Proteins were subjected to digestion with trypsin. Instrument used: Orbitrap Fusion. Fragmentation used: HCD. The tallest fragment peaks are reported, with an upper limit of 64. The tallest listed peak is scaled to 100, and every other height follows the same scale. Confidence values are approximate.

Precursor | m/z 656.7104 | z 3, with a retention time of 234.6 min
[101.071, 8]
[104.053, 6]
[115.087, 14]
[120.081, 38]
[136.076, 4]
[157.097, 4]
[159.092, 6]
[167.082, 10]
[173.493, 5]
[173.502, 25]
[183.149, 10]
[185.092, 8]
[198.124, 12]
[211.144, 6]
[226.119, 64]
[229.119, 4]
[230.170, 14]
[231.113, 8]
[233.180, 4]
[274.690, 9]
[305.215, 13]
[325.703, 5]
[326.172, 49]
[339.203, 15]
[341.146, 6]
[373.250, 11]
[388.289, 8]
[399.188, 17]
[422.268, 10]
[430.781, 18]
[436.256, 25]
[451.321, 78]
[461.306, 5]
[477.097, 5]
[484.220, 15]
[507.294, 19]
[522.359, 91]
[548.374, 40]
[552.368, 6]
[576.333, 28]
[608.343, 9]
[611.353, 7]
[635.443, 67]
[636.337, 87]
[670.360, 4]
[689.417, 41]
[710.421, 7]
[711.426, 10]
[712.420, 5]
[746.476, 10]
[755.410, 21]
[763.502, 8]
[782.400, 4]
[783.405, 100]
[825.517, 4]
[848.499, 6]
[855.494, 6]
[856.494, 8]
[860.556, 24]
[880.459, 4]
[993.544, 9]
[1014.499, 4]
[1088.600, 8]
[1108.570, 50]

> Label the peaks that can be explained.
y1+ +K(tmtpro) (451.321); y2+ +A (522.359); y3+ +L (635.443); y4+ +Q (763.502); y5+ +P (860.556); y5++ (430.781); b1+ +(tmtpro)-M (436.256); b2+ +A (507.294); b3+ +E (636.337); b4+ +F (783.405); b5+ +P (880.459); b6+ +L (993.544); b7+ +D (1108.570); y4-NH3+ (746.476); y5-NH3++ (422.268); a3+ (608.343); a4+ (755.410); internal PL-CO (183.149); internal PQ-CO (198.124); internal PL (211.144); internal PQ (226.119); internal LD (229.119); internal PLD (326.172); internal PQL (339.203); internal DPQ (341.146); immonium Q (101.071); immonium M (104.053); immonium F (120.081); tag ion (305.215)

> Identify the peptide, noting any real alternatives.
(tmtpro)-MAEFPLDPQLAK(tmtpro)
ID confidence: near certain, 99%